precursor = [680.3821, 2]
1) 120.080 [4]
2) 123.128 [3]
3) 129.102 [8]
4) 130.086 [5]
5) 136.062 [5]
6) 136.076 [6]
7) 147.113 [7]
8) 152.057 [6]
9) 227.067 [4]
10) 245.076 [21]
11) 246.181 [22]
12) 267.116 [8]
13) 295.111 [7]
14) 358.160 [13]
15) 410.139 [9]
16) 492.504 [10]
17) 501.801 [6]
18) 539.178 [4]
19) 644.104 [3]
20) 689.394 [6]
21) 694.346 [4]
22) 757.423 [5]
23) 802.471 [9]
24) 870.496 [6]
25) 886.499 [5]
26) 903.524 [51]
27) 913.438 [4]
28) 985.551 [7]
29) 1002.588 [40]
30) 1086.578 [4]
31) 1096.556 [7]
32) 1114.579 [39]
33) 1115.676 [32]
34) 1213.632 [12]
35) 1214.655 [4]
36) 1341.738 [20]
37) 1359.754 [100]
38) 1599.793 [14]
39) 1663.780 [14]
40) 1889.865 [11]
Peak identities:
- y1, 147.113
- y2, 246.181
- y6, 689.394
- y7, 802.471
- y8, 903.524
- y9, 1002.588
- y9(2+), 501.801
- y10, 1115.676
- b2, 245.076
- b3, 358.160
- b10, 1114.579
- b11, 1213.632
- y1-H2O, 129.102
- y1-NH3, 130.086
- y8-NH3, 886.499
- b2-H2O, 227.067
- b10-H2O, 1096.556
- a10, 1086.578
- parent, 1359.754
Best candidate: EDIVTLRTGEVK
Chance of being right: 99%
Chemical formula: C58H102N16O21
Calculated monoisotopic mass: 1358.7405 Da
Mass error: +6.7 ppm
Bond coverage: 7 of 11
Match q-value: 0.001
Source protein: B-cell antigen receptor complex-associated protein beta chain (CD79B, P40259)
Species: Homo sapiens
Neutral mass: 1358.750 Da

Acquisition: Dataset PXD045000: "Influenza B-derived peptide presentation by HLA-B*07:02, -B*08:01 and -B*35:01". The sample was prepared from Homo sapiens. Conditions of this sample: strain: C1R.B*35:01; material: B-lymphoblastoid cells; genotype: transfected with HLA-B*35:01; treatment: uninfected; extract: HLA class I peptides immunopurified with W6/32 antibody; fraction: pool 5. Note that the peptides were measured with no protease digestion. The spectra were recorded on Q Exactive.